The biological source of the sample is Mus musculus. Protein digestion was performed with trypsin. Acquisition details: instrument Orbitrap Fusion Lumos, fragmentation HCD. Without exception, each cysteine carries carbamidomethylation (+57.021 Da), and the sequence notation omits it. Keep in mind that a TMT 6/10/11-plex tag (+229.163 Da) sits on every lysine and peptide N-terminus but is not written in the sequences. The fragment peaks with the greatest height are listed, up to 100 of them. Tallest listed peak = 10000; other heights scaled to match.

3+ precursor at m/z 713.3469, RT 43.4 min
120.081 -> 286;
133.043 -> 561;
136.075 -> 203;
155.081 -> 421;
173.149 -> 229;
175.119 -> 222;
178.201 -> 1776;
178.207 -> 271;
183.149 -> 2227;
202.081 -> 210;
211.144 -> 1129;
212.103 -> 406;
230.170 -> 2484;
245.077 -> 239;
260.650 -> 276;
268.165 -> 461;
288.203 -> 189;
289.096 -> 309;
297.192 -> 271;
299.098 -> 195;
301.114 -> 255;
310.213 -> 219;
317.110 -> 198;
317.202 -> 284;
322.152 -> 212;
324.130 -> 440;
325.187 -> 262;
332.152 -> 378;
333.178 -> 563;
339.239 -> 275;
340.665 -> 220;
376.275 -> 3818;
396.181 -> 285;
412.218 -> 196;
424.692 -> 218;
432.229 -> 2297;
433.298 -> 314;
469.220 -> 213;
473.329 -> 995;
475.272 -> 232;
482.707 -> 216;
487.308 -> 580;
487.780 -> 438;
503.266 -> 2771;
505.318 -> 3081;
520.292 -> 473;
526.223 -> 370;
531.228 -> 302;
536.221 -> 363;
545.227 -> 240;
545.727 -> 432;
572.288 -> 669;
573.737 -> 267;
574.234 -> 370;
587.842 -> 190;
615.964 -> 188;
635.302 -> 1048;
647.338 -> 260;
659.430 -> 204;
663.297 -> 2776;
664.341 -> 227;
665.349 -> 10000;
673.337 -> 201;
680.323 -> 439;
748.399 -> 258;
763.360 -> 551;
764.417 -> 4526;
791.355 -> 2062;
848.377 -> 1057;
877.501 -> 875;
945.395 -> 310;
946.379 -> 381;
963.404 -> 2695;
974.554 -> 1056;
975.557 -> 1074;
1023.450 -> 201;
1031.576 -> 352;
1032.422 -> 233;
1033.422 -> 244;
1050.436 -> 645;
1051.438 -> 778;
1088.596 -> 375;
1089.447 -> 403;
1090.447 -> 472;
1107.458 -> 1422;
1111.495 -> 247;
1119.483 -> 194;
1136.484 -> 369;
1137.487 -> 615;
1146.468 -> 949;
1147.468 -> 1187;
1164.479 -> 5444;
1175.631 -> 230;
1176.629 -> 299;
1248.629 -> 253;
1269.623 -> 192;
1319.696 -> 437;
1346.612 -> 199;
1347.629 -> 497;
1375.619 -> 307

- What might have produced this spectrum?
  SDACQGDSGGPLVCEK
ID confidence: almost certain, 99%
Next best: none

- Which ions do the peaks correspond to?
  665.349,y3
1164.479,b10
764.417,y4
376.275,y1
505.318,y2
663.297,b4
503.266,b3
963.404,b7
230.170,cleaved tag
432.229,b2
183.149,internal-PL-CO
791.355,b5
1107.458,b9
1147.468,b10-H2O isotope
211.144,internal-PL
975.557,y6 isotope
848.377,b6
974.554,y6
635.302,a4
1146.468,b10-H2O
877.501,y5
1051.438,b8 isotope
1050.436,b8
487.308,y2-H2O
333.178,y3++
133.043,imm. C(cam)
763.360,a5
1090.447,b9-H2O isotope
268.165,internal-GPL
487.780,y6++
155.081,internal-GP
212.103,internal-GGP
1089.447,b9-H2O
946.379,b7-NH3
1088.596,y8
1136.484,a10
1031.576,y7
945.395,b7-H2O
289.096,internal-CQ
1176.629,y9 isotope
317.202,b1
325.187,internal-GGPL
647.338,y3-H2O
301.114,internal-QGD
1033.422,b8-H2O isotope
1032.422,b8-H2O
475.272,a3
1175.631,y9
310.213,internal-PLV
202.081,internal-SGG
317.110,internal-GDSG

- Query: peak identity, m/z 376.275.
  The identity of the m/z 376.275 peak is y1: the last residue (K), charge 1+.